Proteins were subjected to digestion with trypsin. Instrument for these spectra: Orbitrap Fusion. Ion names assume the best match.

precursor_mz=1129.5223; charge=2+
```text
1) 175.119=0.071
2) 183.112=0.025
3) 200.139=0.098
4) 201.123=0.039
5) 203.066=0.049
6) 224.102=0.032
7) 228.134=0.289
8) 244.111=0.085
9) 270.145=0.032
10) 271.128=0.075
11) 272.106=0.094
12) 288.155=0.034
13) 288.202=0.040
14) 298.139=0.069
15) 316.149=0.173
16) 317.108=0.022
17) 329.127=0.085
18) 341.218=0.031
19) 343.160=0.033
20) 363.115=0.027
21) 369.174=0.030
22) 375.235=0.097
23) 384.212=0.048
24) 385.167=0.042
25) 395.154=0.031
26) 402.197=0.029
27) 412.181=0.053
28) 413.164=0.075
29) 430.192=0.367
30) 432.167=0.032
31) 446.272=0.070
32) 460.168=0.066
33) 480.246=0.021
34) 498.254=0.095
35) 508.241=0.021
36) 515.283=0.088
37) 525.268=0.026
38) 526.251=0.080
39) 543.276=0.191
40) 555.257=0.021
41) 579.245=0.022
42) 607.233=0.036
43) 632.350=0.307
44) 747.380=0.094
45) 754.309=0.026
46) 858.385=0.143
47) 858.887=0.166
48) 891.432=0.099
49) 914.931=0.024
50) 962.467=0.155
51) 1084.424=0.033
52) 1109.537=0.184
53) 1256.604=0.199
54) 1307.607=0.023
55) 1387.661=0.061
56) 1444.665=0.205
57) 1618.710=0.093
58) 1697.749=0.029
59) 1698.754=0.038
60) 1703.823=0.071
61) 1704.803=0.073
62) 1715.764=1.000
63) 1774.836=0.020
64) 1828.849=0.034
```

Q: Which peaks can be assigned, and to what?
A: 175.12 y1; 288.20 y2; 375.24 y3; 446.27 y4; 891.43 y7; 962.47 y8; 1109.54 y9; 1256.60 y10; 1444.67 y12; 1618.71 y13; 1715.76 y14; 858.39 y14++; 1828.85 y15; 914.93 y15++; 203.07 b2; 316.15 b3; 430.19 b4; 543.28 b5; 1697.75 y14-H2O; 298.14 b3-H2O; 412.18 b4-H2O; 413.16 b4-NH3; 525.27 b5-H2O; 526.25 b5-NH3; 288.16 a3; 402.20 a4; 515.28 a5; 183.11 int(SL-H2O); 200.14 int(IN-CO); 201.12 int(SL); 228.13 int(IN); 244.11 int(PC[Propionamide]-CO); 272.11 int(PC[Propionamide]); 329.13 int(PC[Propionamide]G); 341.22 int(INL); 343.16 int(DIN); 363.12 int(C[Propionamide]GM); 460.17 int(PC[Propionamide]GM); 607.23 int(PC[Propionamide]GMF); 754.31 int(PC[Propionamide]GMFF); 858.89 y14++ isotope; 1698.75 y14-H2O isotope

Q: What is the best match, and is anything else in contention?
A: SDINLPC[Propionamide]GMFFAQDW[Oxidation]ASLR, probability 0.90

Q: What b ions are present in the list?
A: b2, b3, b4 and b5.

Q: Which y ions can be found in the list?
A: y1, y2, y3, y4, y7, y8, y9, y10, y12, y13, y14 and y15.

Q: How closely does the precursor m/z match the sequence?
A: m/z calculated: 1129.5221. Resulting error: +0.2 ppm.